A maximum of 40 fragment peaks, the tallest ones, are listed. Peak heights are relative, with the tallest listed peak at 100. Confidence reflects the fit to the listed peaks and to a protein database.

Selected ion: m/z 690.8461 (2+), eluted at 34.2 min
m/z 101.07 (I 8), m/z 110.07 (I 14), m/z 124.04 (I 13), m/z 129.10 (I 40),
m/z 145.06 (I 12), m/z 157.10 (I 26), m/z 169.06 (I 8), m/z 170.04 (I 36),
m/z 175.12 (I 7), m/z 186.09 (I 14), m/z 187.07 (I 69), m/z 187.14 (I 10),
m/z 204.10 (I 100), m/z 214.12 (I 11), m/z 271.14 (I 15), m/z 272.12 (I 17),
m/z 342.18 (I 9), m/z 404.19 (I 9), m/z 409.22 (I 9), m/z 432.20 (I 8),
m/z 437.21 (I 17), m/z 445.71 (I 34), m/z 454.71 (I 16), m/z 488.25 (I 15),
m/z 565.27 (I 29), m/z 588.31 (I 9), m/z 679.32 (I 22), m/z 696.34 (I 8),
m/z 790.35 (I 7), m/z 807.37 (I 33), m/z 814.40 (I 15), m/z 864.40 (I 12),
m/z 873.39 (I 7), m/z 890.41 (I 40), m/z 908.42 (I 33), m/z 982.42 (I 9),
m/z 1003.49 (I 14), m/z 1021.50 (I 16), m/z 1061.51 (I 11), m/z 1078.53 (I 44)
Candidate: LADHQNQTIGVNA (prob. 0.99)
PTMs: none; Elemental formula: C57H93N19O21; Precursor error: -1.2 ppm; Intensity explained: 74%; Bonds covered: 7 of 12; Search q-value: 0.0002; Protein match: Aluminum tubes, isoform G (alt, Q960Y8); Residues: 293-305; Organism: Drosophila melanogaster; Order not shown by the fragments: L1-Q5, N12-A13
Assignments: 101.07 [immonium Q], 110.07 [immonium H], 129.10 [int. GV-28], 157.10 [int. GV], 186.09 [y2-18], 187.07 [y2-17], 204.10 [y2], 214.12 [int. VN], 271.14 [int. GVN], 342.18 [y4-18], 404.19 [b7^2+], 445.71 [b8-18^2+], 454.71 [b8^2+], 565.27 [b5], 679.32 [b6], 790.35 [b7-17], 807.37 [b7], 890.41 [b8-18], 908.42 [b8], 1003.49 [b9-18], 1021.50 [b9], 1061.51 [b10-17], 1078.53 [b10]

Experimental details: Sample organism: Drosophila melanogaster. The proteins had been digested by trypsin. For these measurements the instrument was Q Exactive and fragmentation was done by HCD.